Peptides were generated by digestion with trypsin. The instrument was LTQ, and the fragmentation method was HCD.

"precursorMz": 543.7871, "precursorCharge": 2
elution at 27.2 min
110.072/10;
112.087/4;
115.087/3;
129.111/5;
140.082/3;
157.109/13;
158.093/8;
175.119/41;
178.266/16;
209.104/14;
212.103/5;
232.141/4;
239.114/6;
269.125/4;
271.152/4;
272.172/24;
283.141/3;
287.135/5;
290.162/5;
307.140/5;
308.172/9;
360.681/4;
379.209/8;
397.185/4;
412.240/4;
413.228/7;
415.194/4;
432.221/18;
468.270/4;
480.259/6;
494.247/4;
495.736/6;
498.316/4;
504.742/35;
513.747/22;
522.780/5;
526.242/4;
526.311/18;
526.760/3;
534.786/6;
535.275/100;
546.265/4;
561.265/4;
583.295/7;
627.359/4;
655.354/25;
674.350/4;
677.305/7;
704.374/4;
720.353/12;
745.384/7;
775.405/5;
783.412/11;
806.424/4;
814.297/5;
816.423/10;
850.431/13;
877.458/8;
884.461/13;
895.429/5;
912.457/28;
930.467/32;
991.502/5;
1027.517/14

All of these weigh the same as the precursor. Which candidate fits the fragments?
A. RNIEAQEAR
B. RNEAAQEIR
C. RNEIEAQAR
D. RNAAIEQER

RNAAIEQER, choice D.

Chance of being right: 0.99
Interpreted peaks:
175.12: y1
432.22: y3
561.27: y4
674.35: y5
745.38: y6
816.42: y7
930.47: y8
271.15: b2
413.23: b4
526.31: b5
655.35: b6
783.41: b7
912.46: b8
157.11: y1-18
158.09: y1-17
287.14: y2-17
415.19: y3-17
895.43: b8-17
498.32: a5
627.36: a6
884.46: a8
534.79: precursor-18^2+
535.28: precursor-17^2+
112.09: immonium R-17